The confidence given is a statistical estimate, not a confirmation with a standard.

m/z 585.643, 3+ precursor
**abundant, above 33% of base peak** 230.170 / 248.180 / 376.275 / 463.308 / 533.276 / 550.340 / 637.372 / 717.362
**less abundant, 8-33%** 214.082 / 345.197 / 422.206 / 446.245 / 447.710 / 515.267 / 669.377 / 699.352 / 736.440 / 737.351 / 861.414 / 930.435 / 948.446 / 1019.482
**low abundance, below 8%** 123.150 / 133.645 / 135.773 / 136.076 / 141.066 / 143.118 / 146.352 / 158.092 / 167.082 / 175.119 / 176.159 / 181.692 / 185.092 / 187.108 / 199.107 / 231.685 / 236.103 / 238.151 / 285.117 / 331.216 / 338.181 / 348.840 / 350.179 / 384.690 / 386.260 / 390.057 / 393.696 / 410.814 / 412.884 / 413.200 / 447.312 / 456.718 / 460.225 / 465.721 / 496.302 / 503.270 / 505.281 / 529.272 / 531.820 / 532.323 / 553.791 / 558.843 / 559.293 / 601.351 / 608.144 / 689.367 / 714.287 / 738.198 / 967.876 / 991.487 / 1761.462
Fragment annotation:
167.082,internal SP-H2O
185.092,internal SP
187.108,internal VS
230.170,cleaved tag
345.197,b1+
376.275,y1+
446.245,b2+
463.308,y2+
505.281,a3+
515.267,b3-H2O+
533.276,b3+
550.340,y3+
637.372,y4+
689.367,a5+
699.352,b5-H2O+
717.362,b5+
736.440,y5+
861.414,b7+
930.435,b8-H2O+
948.446,b8+
991.487,a9+
1019.482,b9+
Ranking:
#1 [+229.1629]-DTSPSSGSAVSSSK[+229.1629] [near certain]
Modified residues: a TMT 6/10/11-plex tag on the N-terminus and a TMT 6/10/11-plex tag on K14
Molecular formula: C66[13C]8H125N17[15N]2O29
Calculated monoisotopic mass: 1753.9100 Da
Backbone bonds with an ion: 11 of 13
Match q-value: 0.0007
Protein: Periphilin-1 (PPHLN1, Q8NEY8)
Protein positions: 203-216
Precursor neutral mass: 1753.907 Da

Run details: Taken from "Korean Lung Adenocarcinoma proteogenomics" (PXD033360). The sample under study is from Homo sapiens. Sample conditions: material: lung tissue; clinical group: never-smoker lung adenocarcinoma without EGFR or ALK alteration; extract: tryptic peptides, high-pH reversed-phase fraction, global proteome; fraction: 4. Cleavage enzyme: trypsin. MS instrument: Q Exactive | fragmentation: HCD.